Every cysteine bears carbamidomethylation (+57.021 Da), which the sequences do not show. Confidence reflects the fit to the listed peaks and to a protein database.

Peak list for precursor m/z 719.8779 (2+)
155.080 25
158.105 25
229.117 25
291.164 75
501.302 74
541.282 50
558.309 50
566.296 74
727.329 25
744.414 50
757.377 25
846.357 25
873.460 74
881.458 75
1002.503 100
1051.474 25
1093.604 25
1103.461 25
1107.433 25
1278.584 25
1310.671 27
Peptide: [Gln->pyro-Glu]-QLLVEEWGPLSGK (99%)
Modified residues: cyclisation to pyroglutamate on the N-terminus
Theoretical neutral mass: 1437.7504 Da
Intensity explained: 48%
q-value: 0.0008
Observed mass: 1437.741 Da
Peak annotations:
m/z 291.164: y3
m/z 501.302: y5
m/z 744.414: y7
m/z 873.460: y8
m/z 881.458: b7
m/z 1002.503: y9

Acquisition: Peptides were produced with trypsin as the protease.